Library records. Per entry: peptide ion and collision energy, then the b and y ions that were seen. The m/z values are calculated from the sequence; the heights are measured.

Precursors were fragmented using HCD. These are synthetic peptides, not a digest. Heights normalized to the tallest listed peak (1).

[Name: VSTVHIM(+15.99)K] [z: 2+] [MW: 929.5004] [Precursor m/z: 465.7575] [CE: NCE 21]
#Mass	relative abundance	assignment
147.1128	0.14	y1
187.1077	0.42	b2
272.6492	0.03	y4^2+
288.1554	0.06	b3
294.1482	0.16	y2
322.1834	0.03	y5^2+
372.7073	0.50	y6^2+
387.2238	0.06	b4
392.7047	0.02	b7^2+
407.2323	0.18	y3
416.2233	1.00	y7^2+
524.2827	0.10	b5
544.2912	0.49	y4
637.3668	0.11	b6
643.3596	0.34	y5
744.4073	0.69	y6
784.4022	0.14	b7
831.4393	0.57	y7

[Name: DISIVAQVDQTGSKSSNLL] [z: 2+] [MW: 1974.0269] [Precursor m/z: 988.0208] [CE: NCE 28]
#Mass	relative abundance	assignment
229.1183	0.46	b2
245.1860	0.17	y2
316.1503	0.85	b3
359.2289	0.10	y3
429.2344	0.97	b4
528.3028	1.00	b5
599.3399	0.40	b6
661.3879	0.20	y6
724.3730	0.09	y14^2+
727.3985	0.26	b7
748.4199	0.23	y7
765.3939	0.14	b15^2+
805.4414	0.50	y8
808.9099	0.14	b16^2+
826.4669	0.38	b8
830.4492	0.09	y16^2+
865.9314	0.10	b17^2+
906.4891	0.35	y9
922.4734	0.46	b18^2+
930.5073	0.17	y18^2+
1034.5476	0.20	y10
1149.5746	0.84	y11
1248.6431	0.46	y12
1376.7015	0.29	y13
1447.7388	0.42	y14
1546.8071	0.13	y15

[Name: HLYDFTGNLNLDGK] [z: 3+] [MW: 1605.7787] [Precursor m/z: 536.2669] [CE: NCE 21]
#Mass	relative abundance	assignment
147.1128	0.03	y1
204.1343	0.23	y2
251.1503	0.07	b2
273.6477	0.01	y5^2+
319.1612	0.18	y3
330.1898	0.13	y6^2+
338.6581	0.05	b5^2+
387.2112	0.13	y7^2+
389.1819	0.32	b6^2+
414.2136	0.04	b3
415.7220	0.12	y8^2+
417.6927	0.02	b7^2+
432.2453	0.25	y4
466.2458	0.13	y9^2+
474.7141	0.11	b8^2+
529.2405	0.50	b4
531.2562	0.31	b9^2+
546.2882	0.86	y5
588.2776	0.02	b10^2+
644.8196	0.06	b11^2+
659.3723	0.41	y6
676.3090	1.00	b5
735.3672	0.01	y13^2+
773.4152	0.32	y7
777.3566	0.25	b6
830.4366	0.66	y8
834.3781	0.24	b7
931.4843	0.07	y9
948.4210	0.35	b8
1061.5051	0.02	b9
1175.5480	0.02	b10

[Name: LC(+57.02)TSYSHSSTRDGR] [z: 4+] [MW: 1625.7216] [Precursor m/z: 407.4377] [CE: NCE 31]
#Mass	relative abundance	assignment
175.1190	0.05	y1
232.1404	0.64	y2
274.1220	0.08	b2
302.6617	0.01	y5^2+
305.8179	0.09	y8^3+
334.8286	0.09	y9^3+
346.1777	0.07	y6^2+
347.1674	0.06	y3
389.1830	0.09	y10^3+
389.6938	0.32	y7^2+
418.1937	0.14	y11^3+
451.8763	0.06	y12^3+
458.2232	0.37	y8^2+
484.8773	0.03	b13^3+
501.7392	0.81	y9^2+
505.2198	0.03	y13^3+
583.2709	0.66	y10^2+
626.7869	1.00	y11^2+
677.3107	0.24	y12^2+
691.3482	0.01	y6
778.3802	0.03	y7
1023.4200	0.01	b9